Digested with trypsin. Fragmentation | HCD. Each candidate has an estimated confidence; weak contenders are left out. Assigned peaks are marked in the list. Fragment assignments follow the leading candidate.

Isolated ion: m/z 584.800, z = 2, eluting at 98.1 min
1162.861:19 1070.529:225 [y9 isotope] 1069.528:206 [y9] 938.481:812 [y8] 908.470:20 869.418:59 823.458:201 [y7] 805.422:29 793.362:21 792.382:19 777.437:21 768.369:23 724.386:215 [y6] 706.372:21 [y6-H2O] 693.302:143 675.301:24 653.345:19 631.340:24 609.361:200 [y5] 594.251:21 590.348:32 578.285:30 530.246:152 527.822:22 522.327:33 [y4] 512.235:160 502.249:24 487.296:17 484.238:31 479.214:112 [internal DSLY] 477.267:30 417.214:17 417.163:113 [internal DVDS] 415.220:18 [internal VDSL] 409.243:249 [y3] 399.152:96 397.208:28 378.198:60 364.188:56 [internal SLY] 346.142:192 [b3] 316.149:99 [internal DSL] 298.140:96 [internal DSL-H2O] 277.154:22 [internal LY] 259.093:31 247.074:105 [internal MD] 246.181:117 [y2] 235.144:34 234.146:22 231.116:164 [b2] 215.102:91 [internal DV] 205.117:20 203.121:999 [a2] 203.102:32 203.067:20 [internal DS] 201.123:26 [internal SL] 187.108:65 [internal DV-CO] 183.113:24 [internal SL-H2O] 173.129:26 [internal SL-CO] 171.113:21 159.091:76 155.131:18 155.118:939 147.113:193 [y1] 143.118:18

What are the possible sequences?
VMDVDSLYVK
Confidence in the match: 99%

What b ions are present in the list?
b2 and b3.

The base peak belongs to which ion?
The identity of the m/z 203.121 peak is a2: the first 2 residues (VM), charge 1+, minus CO.

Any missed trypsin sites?
The peptide contains none.